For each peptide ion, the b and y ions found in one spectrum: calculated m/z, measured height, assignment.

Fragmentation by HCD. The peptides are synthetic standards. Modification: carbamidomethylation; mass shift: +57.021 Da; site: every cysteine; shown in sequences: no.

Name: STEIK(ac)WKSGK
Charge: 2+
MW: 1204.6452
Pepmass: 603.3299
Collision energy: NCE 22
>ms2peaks
#1 147.11 28 "y1"
#2 189.09 28 "b2"
#3 204.13 33 "y2"
#4 291.17 81 "y3"
#5 318.13 64 "b3"
#6 419.26 45 "y4"
#7 431.21 27 "b4"
#8 444.77 31 "y7²⁺"
#9 509.29 85 "y8²⁺"
#10 559.81 22 "y9²⁺"
#11 601.32 33 "b5"
#12 605.34 100 "y5"
#13 775.45 92 "y6"
#14 787.40 32 "b6"
#15 888.53 56 "y7"
#16 915.49 9 "b7"
#17 1002.53 19 "b8"
#18 1017.57 41 "y8"
#19 1059.55 7 "b9"

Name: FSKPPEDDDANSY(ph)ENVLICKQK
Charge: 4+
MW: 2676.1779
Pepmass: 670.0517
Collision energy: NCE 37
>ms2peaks
#1 147.11 20 "y1"
#2 235.11 14 "b2"
#3 275.17 16 "y2"
#4 363.20 8 "b3"
#5 395.24 9 "y6²⁺"
#6 403.27 24 "y3"
#7 460.26 9 "b4"
#8 501.79 6 "y8²⁺"
#9 516.22 5 "b9²⁺"
#10 557.31 5 "b5"
#11 563.30 100 "y4"
#12 566.31 8 "y9²⁺"
#13 676.38 74 "y5"
#14 686.35 9 "b6"
#15 687.83 10 "y10²⁺"
#16 731.34 24 "y11²⁺"
#17 772.33 12 "y19³⁺"
#18 788.37 10 "y12²⁺"
#19 789.47 85 "y6"
#20 801.38 6 "b7"
#21 888.53 19 "y7"
#22 1002.58 18 "y8"
#23 1031.43 17 "b9"
#24 1102.47 6 "b10"
#25 1109.47 4 "y18²⁺"
#26 1131.62 12 "y9"

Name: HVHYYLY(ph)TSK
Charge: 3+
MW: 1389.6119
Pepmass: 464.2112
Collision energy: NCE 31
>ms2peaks
#1 147.11 57 "y1"
#2 234.14 29 "y2"
#3 237.13 30 "b2"
#4 269.13 12 "b4²⁺"
#5 335.19 34 "y3"
#6 350.66 25 "b5²⁺"
#7 374.19 53 "b3"
#8 528.72 11 "b7²⁺"
#9 537.26 42 "b4"
#10 578.22 79 "y4"
#11 691.31 100 "y5"
#12 700.32 27 "b5"
#13 813.40 8 "b6"
#14 854.37 39 "y6"

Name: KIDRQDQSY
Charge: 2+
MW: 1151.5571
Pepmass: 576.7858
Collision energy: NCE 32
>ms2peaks
#1 182.08 52 "y1"
#2 242.19 9 "b2"
#3 269.11 46 "y2"
#4 357.21 10 "b3"
#5 378.70 51 "b6²⁺"
#6 397.17 10 "y3"
#7 442.73 40 "b7²⁺"
#8 486.25 52 "b8²⁺"
#9 513.31 7 "b4"
#10 641.37 7 "b5"
#11 756.40 75 "b6"
#12 796.36 26 "y6"
#13 884.46 46 "b7"
#14 911.39 100 "y7"
#15 971.49 15 "b8"
#16 1024.47 68 "y8"

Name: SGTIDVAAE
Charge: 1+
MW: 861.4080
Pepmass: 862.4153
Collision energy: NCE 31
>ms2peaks
#1 219.10 20 "y2"
#2 246.11 58 "b3"
#3 290.13 20 "y3"
#4 359.19 13 "b4"
#5 474.22 100 "b5"
#6 573.29 28 "b6"
#7 644.33 29 "b7"
#8 715.36 12 "b8"